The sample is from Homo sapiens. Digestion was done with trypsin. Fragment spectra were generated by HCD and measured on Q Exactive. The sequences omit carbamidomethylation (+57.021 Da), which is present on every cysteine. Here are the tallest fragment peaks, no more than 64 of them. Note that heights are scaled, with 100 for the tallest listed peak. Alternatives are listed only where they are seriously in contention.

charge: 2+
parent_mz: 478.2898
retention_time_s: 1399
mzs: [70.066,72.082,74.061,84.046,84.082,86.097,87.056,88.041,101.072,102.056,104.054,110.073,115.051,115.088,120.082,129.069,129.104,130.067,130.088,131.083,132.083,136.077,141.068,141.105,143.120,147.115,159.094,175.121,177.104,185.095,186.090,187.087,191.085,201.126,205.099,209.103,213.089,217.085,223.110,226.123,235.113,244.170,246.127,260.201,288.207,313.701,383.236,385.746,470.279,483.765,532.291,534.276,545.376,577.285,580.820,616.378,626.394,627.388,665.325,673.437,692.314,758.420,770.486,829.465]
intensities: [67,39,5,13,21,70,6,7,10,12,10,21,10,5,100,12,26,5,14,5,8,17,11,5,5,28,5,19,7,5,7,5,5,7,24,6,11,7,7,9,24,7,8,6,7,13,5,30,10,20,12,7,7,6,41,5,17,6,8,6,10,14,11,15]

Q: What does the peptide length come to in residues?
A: 10 residues.

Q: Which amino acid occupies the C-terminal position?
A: It is lysine (K).

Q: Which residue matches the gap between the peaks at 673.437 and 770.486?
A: Observed 97.049, residue mass 97.053, matched to proline (P).

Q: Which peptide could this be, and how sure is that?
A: GGAPQALTLK, 99%

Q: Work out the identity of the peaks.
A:
| m/z | ion |
|---|---|
| 86.097 | immonium L/I |
| 70.066 | immonium P |
| 385.746 | y(7)^2+ |
| 147.115 | y(1) |
| 129.104 | y(1)-18 |
| 84.082 | immonium K-17 |
| 130.088 | y(1)-17 |
| 84.046 | immonium Q-17 |
| 770.486 | y(7) |
| 115.051 | b(2) |
| 101.072 | immonium Q |
| 226.123 | int GAP |
| 186.090 | b(3) |
| 545.376 | y(5) |
| 87.056 | a(2) |
| 260.201 | y(2) |
| 673.437 | y(6) |
| 74.061 | immonium T |

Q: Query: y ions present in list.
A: y1, y2, y5, y6 and y7.